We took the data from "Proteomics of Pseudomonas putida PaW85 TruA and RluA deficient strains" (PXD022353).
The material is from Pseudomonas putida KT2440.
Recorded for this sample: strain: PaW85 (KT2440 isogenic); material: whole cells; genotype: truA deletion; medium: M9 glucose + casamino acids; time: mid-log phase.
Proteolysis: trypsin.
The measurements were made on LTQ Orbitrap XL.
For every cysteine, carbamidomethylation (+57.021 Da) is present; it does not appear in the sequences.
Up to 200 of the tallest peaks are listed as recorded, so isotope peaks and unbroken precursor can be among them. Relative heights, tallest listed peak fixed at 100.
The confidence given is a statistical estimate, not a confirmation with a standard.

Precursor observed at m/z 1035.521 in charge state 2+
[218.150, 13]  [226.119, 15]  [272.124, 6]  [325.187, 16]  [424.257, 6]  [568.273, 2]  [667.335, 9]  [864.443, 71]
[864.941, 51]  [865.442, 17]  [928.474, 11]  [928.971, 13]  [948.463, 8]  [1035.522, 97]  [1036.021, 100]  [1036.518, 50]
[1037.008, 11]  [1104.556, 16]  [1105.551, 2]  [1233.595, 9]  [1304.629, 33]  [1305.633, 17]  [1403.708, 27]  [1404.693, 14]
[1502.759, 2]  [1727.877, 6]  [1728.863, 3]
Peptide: VDGAPQVVAEGVSKEAAEDAK
Match confidence: 99%
Molecular formula: C87H144N24O34; Calculated monoisotopic mass: 2069.0277 Da; Intensity explained: 96%; Bonds covered: 10 of 20; Measured neutral mass: 2069.027 Da; Stretches of unproven order: V1-D2, P5-Q6, G11-V12, S13-D19, A20-K21
Marked peaks:
m/z 1036.021: precursor^2+i
m/z 1035.522: precursor^2
m/z 864.443: y17^2
m/z 864.941: y17^2+i
m/z 1036.518: precursor^2+2i
m/z 1304.629: y13
m/z 1403.708: y14
m/z 865.442: y17^2+2i
m/z 1305.633: y13+i
m/z 1104.556: y11
m/z 325.187: PQV internal
m/z 226.119: PQ internal
m/z 218.150: y2
m/z 928.971: y19^2+i
m/z 928.474: y19^2
m/z 667.335: b7
m/z 1233.595: y12
m/z 948.463: y9
m/z 272.124: b3
m/z 424.257: PQVV internal
m/z 1727.877: y17
m/z 1105.551: y11+i
m/z 1502.759: y15
m/z 568.273: b6